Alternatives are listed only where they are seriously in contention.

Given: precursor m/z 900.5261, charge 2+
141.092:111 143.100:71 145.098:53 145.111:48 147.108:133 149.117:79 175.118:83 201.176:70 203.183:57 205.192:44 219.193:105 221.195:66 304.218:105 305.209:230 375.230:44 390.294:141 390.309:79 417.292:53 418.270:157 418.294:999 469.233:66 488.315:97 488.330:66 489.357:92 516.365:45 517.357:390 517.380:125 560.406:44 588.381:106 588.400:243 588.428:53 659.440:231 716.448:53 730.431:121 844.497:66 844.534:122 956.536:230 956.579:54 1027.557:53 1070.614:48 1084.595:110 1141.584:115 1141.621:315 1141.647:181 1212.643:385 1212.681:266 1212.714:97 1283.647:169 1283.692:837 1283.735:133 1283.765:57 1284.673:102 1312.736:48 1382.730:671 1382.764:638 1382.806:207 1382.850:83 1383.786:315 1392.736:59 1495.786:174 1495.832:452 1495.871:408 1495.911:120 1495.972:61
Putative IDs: {"[iTRAQ8plex]-IVAAGGAPEIELSIR": "99%"}
Molecular formula: C73[13C]7H138N21[15N]O24 | Calculated mass: 1799.0460 Da | Bond coverage: 10 of 14 | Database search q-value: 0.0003 | Source protein: Thermosome subunit (TEU_00840, A0A097QRA9) | Taxon: Thermococcus eurythermalis
Fragment annotation:
141.092 111 ?
143.100 71 ?
145.098 53 ?
145.111 48 ?
147.108 133 ?
149.117 79 ?
175.118 83 y1
201.176 70 ?
203.183 57 ?
205.192 44 ?
219.193 105 ?
221.195 66 ?
304.218 105 ?
305.209 230 intact tag
375.230 44 y3
390.294 141 ?
390.309 79 a1
417.292 53 ?
418.270 157 ?
418.294 999 b1
469.233 66 ?
488.315 97 y4
488.330 66 ?
489.357 92 ?
516.365 45 ?
517.357 390 b2
517.380 125 ?
560.406 44 a3
588.381 106 ?
588.400 243 b3
588.428 53 ?
659.440 231 b4
716.448 53 b5
730.431 121 y6
844.497 66 ?
844.534 122 b7
956.536 230 y8
956.579 54 ?
1027.557 53 ?
1070.614 48 b9
1084.595 110 y10
1141.584 115 ?
1141.621 315 y11
1141.647 181 ?
1212.643 385 y12
1212.681 266 ?
1212.714 97 ?
1283.647 169 ?
1283.692 837 y13
1283.735 133 ?
1283.765 57 ?
1284.673 102 ?
1312.736 48 b11
1382.730 671 ?
1382.764 638 y14
1382.806 207 ?
1382.850 83 ?
1383.786 315 ?
1392.736 59 ?
1495.786 174 ?
1495.832 452 ?
1495.871 408 ?
1495.911 120 ?
1495.972 61 ?

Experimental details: The sample was obtained from Thermococcus eurythermalis. Sample conditions: strain: A501; material: cells; medium: Thermococcales rich medium; genome: CP008887-CP008888. The digestion used trypsin. The experiment used TripleTOF 5600 as its mass spectrometer.